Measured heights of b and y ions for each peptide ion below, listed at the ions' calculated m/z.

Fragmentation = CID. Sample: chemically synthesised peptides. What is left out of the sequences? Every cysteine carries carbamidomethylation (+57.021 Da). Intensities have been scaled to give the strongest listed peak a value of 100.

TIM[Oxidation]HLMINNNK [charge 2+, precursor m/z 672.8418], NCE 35
215.139;2 "b2"
261.156;4 "y2"
362.174;7 "b3"
367.187;1 "y6(2+)"
372.183;1 "b6(2+)"
375.199;7 "y3"
423.729;3 "y7(2+)"
428.725;1 "b7(2+)"
489.242;23 "y4"
492.258;6 "y8(2+)"
499.233;9 "b4"
542.768;2 "b9(2+)"
565.776;100 "y9(2+)"
599.789;8 "b10(2+)"
602.326;21 "y5"
612.317;34 "b5"
622.318;7 "y10(2+)"
733.366;57 "y6"
743.358;22 "b6"
846.450;28 "y7"
856.442;26 "b7"
970.485;9 "b8"
983.509;36 "y8"
1084.528;7 "b9"
1130.545;13 "y9"
1198.571;5 "b10"

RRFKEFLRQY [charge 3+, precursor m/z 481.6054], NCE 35
157.108;7 "b2(2+)"
182.081;100 "y1"
230.643;8 "b3(2+)"
290.166;3 "y4(2+)"
294.690;54 "b4(2+)"
310.140;11 "y2"
313.210;6 "b2"
359.211;39 "b5(2+)"
363.700;9 "y5(2+)"
432.746;24 "b6(2+)"
460.278;41 "b3"
466.241;53 "y3"
489.288;16 "b7(2+)"
565.803;10 "y8(2+)"
567.338;45 "b8(2+)"
579.325;29 "y4"
588.373;9 "b4"
643.854;5 "y9(2+)"
717.415;9 "b5"
726.393;47 "y5"
855.436;13 "y6"
864.484;1 "b6"
977.568;1 "b7"
983.531;4 "y7"
1130.599;2 "y8"

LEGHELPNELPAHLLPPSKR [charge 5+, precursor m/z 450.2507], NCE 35
152.111;1 "y2(2+)"
163.104;1 "y4(3+)"
175.119;4 "y1"
195.455;1 "y5(3+)"
219.111;1 "b4(2+)"
233.150;1 "y6(3+)"
243.134;7 "b2"
244.153;2 "y4(2+)"
270.845;1 "y7(3+)"
283.632;3 "b5(2+)"
292.679;13 "y5(2+)"
300.155;1 "b3"
303.214;3 "y2"
316.531;2 "y8(3+)"
340.174;16 "b6(2+)"
340.210;16 "y9(3+)"
349.221;2 "y6(2+)"
372.561;21 "y10(3+)"
388.701;11 "b7(2+)"
390.246;2 "y3"
405.763;5 "y7(2+)"
410.256;33 "y11(3+)"
437.214;12 "b4"
445.722;1 "b8(2+)"
474.293;5 "y8(2+)"
479.909;4 "b13(3+)"
487.299;5 "y4"
509.811;2 "y9(2+)"
510.243;23 "b9(2+)"
523.635;100 "y14(3+)"
555.298;2 "b15(3+)"
558.338;34 "y10(2+)"
561.330;7 "y15(3+)"
566.257;14 "b5"
584.352;16 "y5"
587.649;1 "b16(3+)"
604.344;1 "y16(3+)"
614.880;4 "y11(2+)"
615.312;6 "b11(2+)"
620.000;1 "b17(3+)"
650.830;1 "b12(2+)"
669.037;1 "y18(3+)"
679.341;26 "b6"
679.401;26 "y12(2+)"
697.436;3 "y6"
712.052;1 "y19(3+)"
736.423;3 "y13(2+)"
776.394;2 "b7"
784.949;1 "y14(2+)"
810.520;1 "y7"
832.444;1 "b15(2+)"
841.491;1 "y15(2+)"
890.437;1 "b8"
974.542;1 "y17(2+)"
1018.616;1 "y9"
1019.479;1 "b9"

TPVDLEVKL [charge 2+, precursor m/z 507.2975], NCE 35
199.108;12 "b2"
260.197;21 "y2"
298.176;14 "b3"
301.200;1 "y5(2+)"
359.265;43 "y3"
408.247;9 "y7(2+)"
413.203;12 "b4"
441.750;18 "b8(2+)"
456.774;100 "y8(2+)"
488.308;11 "y4"
526.287;7 "b5"
601.392;22 "y5"
655.330;43 "b6"
716.419;46 "y6"
754.398;56 "b7"
815.487;40 "y7"
882.493;13 "b8"
912.540;6 "y8"

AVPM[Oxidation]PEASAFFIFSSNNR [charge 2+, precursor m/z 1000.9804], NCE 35
403.205;1 "y3"
415.201;1 "b4"
490.237;1 "y4"
512.254;1 "b5"
566.283;1 "y9(2+)"
577.269;1 "y5"
601.801;1 "y10(2+)"
641.296;1 "b6"
645.317;1 "y11(2+)"
712.333;1 "b7"
724.337;3 "y6"
745.357;1 "y13(2+)"
793.884;2 "y14(2+)"
799.365;1 "b8"
837.421;1 "y7"
867.401;1 "y15(2+)"
870.403;1 "b9"
915.928;100 "y16(2+)"
965.462;1 "y17(2+)"
984.490;2 "y8"
1017.471;1 "b10"
1131.558;2 "y9"
1164.539;1 "b11"
1202.595;1 "y10"
1277.623;1 "b12"
1289.627;1 "y11"
1360.664;1 "y12"
1424.692;1 "b13"
1489.707;1 "y13"
1511.724;1 "b14"
1586.760;7 "y14"
1598.756;1 "b15"
1712.799;1 "b16"
1733.795;1 "y15"
1826.842;1 "b17"
1830.848;1 "y16"

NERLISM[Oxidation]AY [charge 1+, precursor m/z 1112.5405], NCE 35
400.154;24 "y3"
400.194;24 "b3"
487.186;6 "y4"
513.278;11 "b4"
600.270;2 "y5"
626.362;18 "b5"
713.354;17 "y6"
713.394;17 "b6"
860.429;20 "b7"
869.455;100 "y7"
931.467;65 "b8"
998.498;14 "y8"

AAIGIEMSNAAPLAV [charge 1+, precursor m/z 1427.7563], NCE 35
399.260;1 "y4"
426.271;1 "b5"
470.297;1 "y5"
541.334;2 "y6"
555.314;1 "b6"
655.377;2 "y7"
686.354;2 "b7"
742.409;1 "y8"
773.386;2 "b8"
873.450;2 "y9"
887.429;5 "b9"
958.466;37 "b10"
1002.492;2 "y10"
1029.503;100 "b11"
1115.577;1 "y11"
1126.556;2 "b12"
1172.598;1 "y12"
1239.640;18 "b13"
1285.682;3 "y13"
1310.677;43 "b14"

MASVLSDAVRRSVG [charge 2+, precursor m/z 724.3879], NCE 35
262.140;1 "y3"
290.117;7 "b3"
372.727;50 "y7(2+)"
389.185;7 "b4"
418.241;8 "y4"
430.241;6 "y8(2+)"
473.757;6 "y9(2+)"
502.269;12 "b5"
515.771;2 "b10(2+)"
530.299;4 "y10(2+)"
574.342;6 "y5"
579.833;7 "y11(2+)"
589.301;4 "b6"
593.822;15 "b11(2+)"
623.349;8 "y12(2+)"
637.338;15 "b12(2+)"
673.410;5 "y6"
686.872;36 "b13(2+)"
704.328;24 "b7"
744.448;100 "y7"
775.365;3 "b8"
859.474;5 "y8"
874.434;2 "b9"
946.506;5 "y9"
1030.535;3 "b10"
1059.591;4 "y10"
1186.636;1 "b11"
1245.691;2 "y12"
1316.728;1 "y13"

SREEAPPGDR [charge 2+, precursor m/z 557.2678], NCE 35
175.119;35 "y1"
244.140;11 "b2"
271.140;3 "y5(2+)"
287.135;4 "b5(2+)"
290.146;3 "y2"
335.661;4 "b6(2+)"
347.167;4 "y3"
371.180;8 "y7(2+)"
373.183;13 "b3"
384.188;12 "b7(2+)"
435.701;19 "y8(2+)"
444.220;33 "y4"
470.212;9 "b9(2+)"
502.226;63 "b4"
513.752;52 "y9(2+)"
541.273;86 "y5"
573.263;43 "b5"
612.310;62 "y6"
670.315;17 "b6"
741.353;26 "y7"
767.368;2 "b7"
824.390;8 "b8"
870.395;37 "y8"
939.417;100 "b9"
1026.496;3 "y9"

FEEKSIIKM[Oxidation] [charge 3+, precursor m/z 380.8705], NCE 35
166.053;10 "y1"
204.120;3 "y3(2+)"
260.662;6 "y4(2+)"
267.632;3 "b4(2+)"
277.118;34 "b2"
294.148;12 "y2"
304.178;4 "y5(2+)"
311.148;4 "b5(2+)"
367.690;11 "b6(2+)"
368.225;11 "y6(2+)"
406.161;9 "b3"
407.232;69 "y3"
432.747;100 "y7(2+)"
488.279;50 "b8(2+)"
497.268;64 "y8(2+)"
520.316;9 "y4"
534.256;12 "b4"
607.348;10 "y5"
621.288;5 "b5"
734.372;2 "b6"
735.443;1 "y6"
847.456;2 "b7"

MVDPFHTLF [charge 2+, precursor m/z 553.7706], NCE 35
166.086;16 "y1"
231.116;14 "b2"
259.142;1 "y4(2+)"
279.170;3 "y2"
346.143;17 "b3"
364.165;1 "b6(2+)"
380.218;2 "y3"
381.203;1 "y6(2+)"
414.689;5 "b7(2+)"
438.716;2 "y7(2+)"
443.196;2 "b4"
471.231;100 "b8(2+)"
488.250;1 "y8(2+)"
517.277;6 "y4"
590.264;1 "b5"
664.345;2 "y5"
727.323;2 "b6"
761.398;24 "y6"
828.371;4 "b7"
876.425;54 "y7"
941.455;34 "b8"
975.493;4 "y8"

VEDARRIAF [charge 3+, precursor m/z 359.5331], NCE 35
166.086;16 "y1"
229.118;10 "b2"
237.123;1 "y2"
286.145;6 "b5(2+)"
344.145;24 "b3"
350.207;100 "y3"
367.227;35 "y6(2+)"
415.182;1 "b4"
424.741;41 "y7(2+)"
489.262;66 "y8(2+)"
506.309;2 "y4"
571.283;1 "b5"
727.385;1 "b6"
733.447;1 "y6"